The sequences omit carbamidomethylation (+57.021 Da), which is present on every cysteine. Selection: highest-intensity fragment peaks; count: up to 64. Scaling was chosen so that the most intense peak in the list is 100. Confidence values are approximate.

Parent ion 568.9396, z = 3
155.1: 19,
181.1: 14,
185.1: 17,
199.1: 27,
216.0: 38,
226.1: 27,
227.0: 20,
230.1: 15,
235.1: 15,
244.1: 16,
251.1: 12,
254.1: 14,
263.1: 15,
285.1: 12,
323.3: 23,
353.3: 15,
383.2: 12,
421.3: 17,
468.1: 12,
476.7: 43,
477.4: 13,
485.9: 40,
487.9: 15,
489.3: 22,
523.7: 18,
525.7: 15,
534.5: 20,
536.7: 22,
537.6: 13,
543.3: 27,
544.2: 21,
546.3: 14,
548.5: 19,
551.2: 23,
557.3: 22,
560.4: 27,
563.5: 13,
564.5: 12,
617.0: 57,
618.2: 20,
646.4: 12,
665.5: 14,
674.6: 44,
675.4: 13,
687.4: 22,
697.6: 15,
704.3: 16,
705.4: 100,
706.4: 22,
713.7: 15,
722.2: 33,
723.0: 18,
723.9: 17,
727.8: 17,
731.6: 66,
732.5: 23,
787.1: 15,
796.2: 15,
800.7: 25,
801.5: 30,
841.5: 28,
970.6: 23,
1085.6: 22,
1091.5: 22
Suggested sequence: NENDFDEK(+8)SER(+10)PAK(+8)
Match probability: 99%
Other candidates: nothing close
Elemental formula: C51[13C]18H107N13[15N]8O28 | Theoretical neutral mass: 1703.7961 Da | Precursor mass error: +0.5 ppm | Cleavages seen: 11 of 13 | Precursor neutral mass: 1703.797 Da | Order not fixed by the main ion series: S9-E10, P12-A13
Assignments: 155.1 = y1 +K(+8), 323.3 = y3 +PA, 489.3 = y4 +R(+10), 705.4 = y6 +SE, 353.3 = y6^2, 841.5 = y7 +K(+8), 421.3 = y7^2, 970.6 = y8 +E, 485.9 = y8^2, 1085.6 = y9 +D, 543.3 = y9^2, 617.0 = y10^2 +F, 674.6 = y11^2 +D, 731.6 = y12^2 +N, 796.2 = y13^2 +E, 244.1 = b2 +NE, 687.4 = y6-H2O, 216.0 = a2, 226.1 = b2-H2O or y2, 706.4 = y6 iso1

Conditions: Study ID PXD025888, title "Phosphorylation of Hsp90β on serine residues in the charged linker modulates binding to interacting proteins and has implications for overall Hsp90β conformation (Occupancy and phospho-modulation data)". Sample species: Homo sapiens. MS instrument: Orbitrap Fusion. The fragment scans are low resolution (about ±0.5 m/z).